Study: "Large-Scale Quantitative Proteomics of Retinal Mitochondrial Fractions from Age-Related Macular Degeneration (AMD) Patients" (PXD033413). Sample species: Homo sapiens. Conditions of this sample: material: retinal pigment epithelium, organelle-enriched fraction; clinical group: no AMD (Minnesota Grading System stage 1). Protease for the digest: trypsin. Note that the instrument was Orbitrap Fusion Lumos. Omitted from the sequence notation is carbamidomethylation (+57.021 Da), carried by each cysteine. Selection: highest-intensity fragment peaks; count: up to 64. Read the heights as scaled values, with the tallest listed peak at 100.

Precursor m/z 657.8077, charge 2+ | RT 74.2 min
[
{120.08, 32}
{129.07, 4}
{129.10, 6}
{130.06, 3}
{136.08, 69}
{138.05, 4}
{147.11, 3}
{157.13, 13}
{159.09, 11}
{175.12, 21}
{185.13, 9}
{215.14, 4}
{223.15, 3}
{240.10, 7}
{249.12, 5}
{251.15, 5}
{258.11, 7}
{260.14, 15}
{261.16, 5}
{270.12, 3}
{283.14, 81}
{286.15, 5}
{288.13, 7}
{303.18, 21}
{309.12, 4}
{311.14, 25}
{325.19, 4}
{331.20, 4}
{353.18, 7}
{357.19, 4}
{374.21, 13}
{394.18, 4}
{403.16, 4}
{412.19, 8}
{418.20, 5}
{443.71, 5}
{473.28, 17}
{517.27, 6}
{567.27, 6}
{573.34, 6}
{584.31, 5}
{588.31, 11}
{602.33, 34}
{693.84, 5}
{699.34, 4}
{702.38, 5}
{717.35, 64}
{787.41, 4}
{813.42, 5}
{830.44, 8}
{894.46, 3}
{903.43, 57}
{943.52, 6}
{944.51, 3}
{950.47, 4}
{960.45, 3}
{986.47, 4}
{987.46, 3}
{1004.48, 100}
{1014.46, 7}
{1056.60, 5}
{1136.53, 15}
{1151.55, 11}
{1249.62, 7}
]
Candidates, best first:
1) YFTWDEVAQR (very high, 99%)
Mods: none
Formula: C61H83N15O18
Precursor mass error: -2.4 ppm
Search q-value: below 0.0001
From protein: Acyl-CoA (8-3)-desaturase (FADS1, O60427)
Location: 19-28
Protein's organism: Homo sapiens
Order not fixed by the main ion series: none
Labelled peaks:
- 120.08: imm F
- 136.08: imm Y
- 159.09: imm W
- 175.12: y1+
- 249.12: int(FT)
- 260.14: int(TW-CO)
- 270.12: int(TW-H2O)
- 283.14: a2+
- 286.15: y2-NH3+
- 288.13: int(TW)
- 303.18: y2+
- 311.14: b2+
- 357.19: y3-NH3+
- 374.21: y3+
- 394.18: b3-H2O+
- 403.16: int(TWD)
- 412.19: b3+
- 443.71: y7-NH3++
- 473.28: y4+
- 567.27: y9-H2O++
- 584.31: y5-H2O+
- 602.33: y5+
- 699.34: y6-H2O+
- 717.35: y6+
- 903.43: y7+
- 986.47: y8-H2O+
- 987.46: y8-NH3+
- 1004.48: y8+
- 1151.55: y9+
Likely also present: LASTLVHLGEYQAAVDGAR (3+, m/z 657.68): b2+ 185.13, y4+ 418.20, y5+ 517.27, y6+ 588.31, y8+ 787.41, y9+ 950.47, y11+ 1136.53, y12+ 1249.62